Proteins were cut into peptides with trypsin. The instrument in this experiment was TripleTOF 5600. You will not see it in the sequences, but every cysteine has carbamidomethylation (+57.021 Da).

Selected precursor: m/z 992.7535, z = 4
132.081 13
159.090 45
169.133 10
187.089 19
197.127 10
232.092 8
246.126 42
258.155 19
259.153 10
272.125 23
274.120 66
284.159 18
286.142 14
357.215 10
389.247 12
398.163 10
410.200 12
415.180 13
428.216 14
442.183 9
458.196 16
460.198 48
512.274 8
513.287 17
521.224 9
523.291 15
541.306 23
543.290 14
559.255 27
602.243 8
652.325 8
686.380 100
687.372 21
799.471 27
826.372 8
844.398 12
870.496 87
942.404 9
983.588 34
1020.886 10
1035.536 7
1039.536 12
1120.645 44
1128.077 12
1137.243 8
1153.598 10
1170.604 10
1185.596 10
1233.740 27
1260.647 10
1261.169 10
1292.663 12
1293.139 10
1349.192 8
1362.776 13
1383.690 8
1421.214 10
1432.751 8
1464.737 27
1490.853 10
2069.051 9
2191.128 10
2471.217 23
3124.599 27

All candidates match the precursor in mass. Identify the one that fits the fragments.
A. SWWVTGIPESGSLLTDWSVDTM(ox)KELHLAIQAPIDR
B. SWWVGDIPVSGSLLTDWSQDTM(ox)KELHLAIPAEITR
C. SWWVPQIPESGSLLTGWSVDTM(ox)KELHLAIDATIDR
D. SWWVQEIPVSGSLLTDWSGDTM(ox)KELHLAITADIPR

Final answer: B, SWWVGDIPVSGSLLTDWSQDTM(ox)KELHLAIPAEITR. Matched b and y ions: 3 for A, 22 for B, 3 for C and 3 for D.

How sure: 99%
Marked peaks: [(389.247, "y3"), (686.380, "y6"), (799.471, "y7"), (870.496, "y8"), (983.588, "y9"), (1120.645, "y10"), (1233.740, "y11"), (1362.776, "y12"), (1490.853, "y13"), (2069.051, "y18"), (1128.077, "y19++"), (1185.596, "y20++"), (2471.217, "y21"), (1292.663, "y22++"), (1349.192, "y23++"), (1421.214, "y25++"), (1464.737, "y26++"), (3124.599, "y28"), (1137.243, "y31+++"), (274.120, "b2"), (460.198, "b3"), (844.398, "b7"), (258.155, "y2-H2O"), (1153.598, "y20-CH4SO++"), (1383.690, "y24-H2O++"), (442.183, "b3-H2O"), (826.372, "b7-H2O"), (246.126, "a2"), (169.133, "internal-PV-CO"), (197.127, "internal-PV"), (232.092, "internal-SGS"), (272.125, "internal-VGD"), (284.159, "internal-PVS"), (428.216, "internal-PVSGS"), (512.274, "internal-PAEIT"), (159.090, "immonium W")]